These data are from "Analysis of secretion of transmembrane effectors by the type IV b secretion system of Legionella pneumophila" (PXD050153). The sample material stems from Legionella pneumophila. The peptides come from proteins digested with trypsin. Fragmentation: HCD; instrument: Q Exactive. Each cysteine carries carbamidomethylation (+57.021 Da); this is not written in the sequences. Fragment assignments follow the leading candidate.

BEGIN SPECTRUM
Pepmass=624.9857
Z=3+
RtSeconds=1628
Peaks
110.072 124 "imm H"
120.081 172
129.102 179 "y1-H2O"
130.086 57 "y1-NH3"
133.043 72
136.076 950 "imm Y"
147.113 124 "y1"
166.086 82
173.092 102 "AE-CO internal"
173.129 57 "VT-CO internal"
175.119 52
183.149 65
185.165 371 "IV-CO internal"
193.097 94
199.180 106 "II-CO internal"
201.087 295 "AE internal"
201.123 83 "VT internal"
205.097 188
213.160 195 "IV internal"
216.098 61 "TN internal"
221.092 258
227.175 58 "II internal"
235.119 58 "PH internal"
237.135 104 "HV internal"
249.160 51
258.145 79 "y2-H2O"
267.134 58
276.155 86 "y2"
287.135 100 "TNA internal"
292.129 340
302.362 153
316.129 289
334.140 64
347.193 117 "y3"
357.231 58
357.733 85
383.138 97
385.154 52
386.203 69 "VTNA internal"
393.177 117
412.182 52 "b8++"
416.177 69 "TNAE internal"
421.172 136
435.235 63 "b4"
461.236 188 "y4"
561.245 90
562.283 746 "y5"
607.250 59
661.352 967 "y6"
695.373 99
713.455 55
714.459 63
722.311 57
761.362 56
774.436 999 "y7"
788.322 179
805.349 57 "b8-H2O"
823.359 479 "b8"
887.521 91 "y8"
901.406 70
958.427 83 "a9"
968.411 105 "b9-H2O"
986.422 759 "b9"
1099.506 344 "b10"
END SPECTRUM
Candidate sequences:
#1 TPHVDTGDYIIVTNAEK | very high
Modified residues: none
Molecular formula: C82H129N21O29
Theoretical neutral mass: 1871.9265 Da
Bonds covered: 10 of 16
Protein: Large ribosomal subunit protein uL13 (rplM, Q5ZS12)
Termini: one end was not made by the enzyme